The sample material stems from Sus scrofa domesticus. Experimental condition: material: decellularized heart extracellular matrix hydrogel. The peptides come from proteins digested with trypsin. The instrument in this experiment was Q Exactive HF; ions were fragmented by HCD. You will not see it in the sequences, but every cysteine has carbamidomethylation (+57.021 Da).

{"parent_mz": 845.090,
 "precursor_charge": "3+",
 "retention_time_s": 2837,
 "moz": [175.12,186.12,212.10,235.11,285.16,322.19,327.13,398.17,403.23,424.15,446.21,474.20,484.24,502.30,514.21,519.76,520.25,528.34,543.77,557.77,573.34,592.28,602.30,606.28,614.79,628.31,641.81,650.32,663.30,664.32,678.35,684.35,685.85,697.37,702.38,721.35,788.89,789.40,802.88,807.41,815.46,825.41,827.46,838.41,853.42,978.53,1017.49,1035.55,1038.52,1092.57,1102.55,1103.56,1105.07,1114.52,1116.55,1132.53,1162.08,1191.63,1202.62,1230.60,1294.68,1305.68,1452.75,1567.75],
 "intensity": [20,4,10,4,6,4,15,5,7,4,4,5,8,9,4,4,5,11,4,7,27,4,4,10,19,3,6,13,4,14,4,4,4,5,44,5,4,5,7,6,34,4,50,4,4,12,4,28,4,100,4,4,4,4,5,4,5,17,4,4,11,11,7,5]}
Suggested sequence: (carb)-APNDFKLHDFNVGGYIEAVLDR
ID confidence: likely
Other candidates: none
Labelled peaks: {"y1": 175.12, "b2": 212.10, "PND internal": 327.13, "y3": 403.23, "b4-NH3": 424.15, "PNDF internal": 474.20, "y4": 502.30, "HDFN internal": 514.21, "y5": 573.34, "PNDFK internal": 602.30, "b10-NH3 2+": 606.28, "b10 2+": 614.79, "b11-NH3 2+": 663.30, "y6": 702.38, "b12 2+": 721.35, "y7": 815.46, "y8": 978.53, "y9": 1035.55, "y10": 1092.57, "y11": 1191.63, "y12": 1305.68, "y13": 1452.75}